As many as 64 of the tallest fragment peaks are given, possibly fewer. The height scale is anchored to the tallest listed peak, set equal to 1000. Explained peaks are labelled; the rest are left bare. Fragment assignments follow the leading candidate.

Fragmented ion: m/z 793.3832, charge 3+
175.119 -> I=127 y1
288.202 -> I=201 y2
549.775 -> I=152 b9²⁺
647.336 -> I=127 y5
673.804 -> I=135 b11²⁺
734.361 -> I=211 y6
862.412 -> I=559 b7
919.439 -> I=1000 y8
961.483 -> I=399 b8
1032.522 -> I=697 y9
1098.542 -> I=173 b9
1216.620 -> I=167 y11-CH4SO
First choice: LGQYRN[Deamidated]EVHTM[Oxidation]LGQSTEEIR
Confidence in the match: low
Next best: LGQ[Deamidated]YRNEVHTM[Oxidation]LGQSTEEIR (very low)
Measured neutral mass: 2377.128 Da

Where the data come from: Proteins were cut into peptides with trypsin. The instrument used was Q Exactive Plus.